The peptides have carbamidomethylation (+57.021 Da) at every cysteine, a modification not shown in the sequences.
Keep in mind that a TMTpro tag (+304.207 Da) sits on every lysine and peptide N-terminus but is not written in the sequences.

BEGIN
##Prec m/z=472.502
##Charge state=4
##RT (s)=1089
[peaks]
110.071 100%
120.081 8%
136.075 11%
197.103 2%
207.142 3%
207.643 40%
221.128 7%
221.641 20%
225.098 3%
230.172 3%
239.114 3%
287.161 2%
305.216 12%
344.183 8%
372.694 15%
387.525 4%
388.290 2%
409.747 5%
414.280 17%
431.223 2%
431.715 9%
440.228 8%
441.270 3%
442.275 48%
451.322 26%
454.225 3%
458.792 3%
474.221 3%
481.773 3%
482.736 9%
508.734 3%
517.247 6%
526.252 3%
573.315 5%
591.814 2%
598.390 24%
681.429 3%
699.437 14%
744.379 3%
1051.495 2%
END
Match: HMNGYGSHTFK
Est. probability: 99%
Alternatives: none
Modified residues: only the fixed ones | Calculated monoisotopic mass: 1885.9754 Da | Bonds covered: 10 of 10 | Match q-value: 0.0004 | Residues whose order the peaks leave open: none
Identified fragments: 110.071 imm H, 120.081 imm F, 136.075 imm Y, 197.103 internal SH-CO, 221.641 b1++, 225.098 internal SH, 239.114 internal HT, 287.161 b2++, 305.216 cleaved tag, 344.183 b3++, 372.694 b4++, 409.747 y4-H2O++, 414.280 a1, 442.275 b1, 451.322 y1, 454.225 b5++, 474.221 b6-NH3++, 481.773 y6-H2O++, 482.736 b6++, 517.247 b7-H2O++, 526.252 b7++, 573.315 b2, 591.814 y8-H2O++, 598.390 y2, 681.429 y3-H2O, 699.437 y3, 744.379 b4, 1051.495 b7

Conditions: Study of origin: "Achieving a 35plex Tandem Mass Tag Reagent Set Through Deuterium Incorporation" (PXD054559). Sample from Homo sapiens. Conditions of this sample: material: cells. Proteins were digested with trypsin. Fragment ions were generated by HCD.